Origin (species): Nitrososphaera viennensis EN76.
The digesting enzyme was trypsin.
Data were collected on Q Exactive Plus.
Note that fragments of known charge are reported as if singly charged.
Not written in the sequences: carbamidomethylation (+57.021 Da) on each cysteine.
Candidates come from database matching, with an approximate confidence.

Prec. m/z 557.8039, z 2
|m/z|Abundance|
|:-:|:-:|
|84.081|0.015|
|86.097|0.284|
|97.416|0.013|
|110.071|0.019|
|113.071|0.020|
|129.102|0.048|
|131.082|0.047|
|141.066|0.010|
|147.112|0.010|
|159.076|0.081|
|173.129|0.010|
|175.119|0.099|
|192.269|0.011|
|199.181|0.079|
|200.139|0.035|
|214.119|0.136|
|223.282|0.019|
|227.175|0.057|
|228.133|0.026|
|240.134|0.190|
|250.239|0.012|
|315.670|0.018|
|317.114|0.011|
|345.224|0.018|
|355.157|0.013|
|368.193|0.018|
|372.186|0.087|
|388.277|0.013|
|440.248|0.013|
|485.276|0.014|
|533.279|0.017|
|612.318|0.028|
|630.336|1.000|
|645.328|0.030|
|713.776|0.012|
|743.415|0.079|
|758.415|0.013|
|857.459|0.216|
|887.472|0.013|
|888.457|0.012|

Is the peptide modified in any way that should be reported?
No, none.

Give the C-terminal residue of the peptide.
Arginine, written R.

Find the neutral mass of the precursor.
The m/z less the proton mass (1.00728), all multiplied by 2, is 1113.593 Da.

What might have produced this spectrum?
GTVNIPTWAR - very strong

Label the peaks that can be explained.
86.097 Imm-L/I; 131.082 a2; 141.066 b2-H2O; 159.076 b2; 175.119 y1; 200.139 internal-NI-CO; 214.119 internal-VN; 228.133 internal-NI; 240.134 b3-H2O; 315.670 y5 2+; 355.157 b4-NH3; 372.186 b4; 485.276 b5; 533.279 y4; 612.318 y5-H2O; 630.336 y5; 743.415 y6; 857.459 y7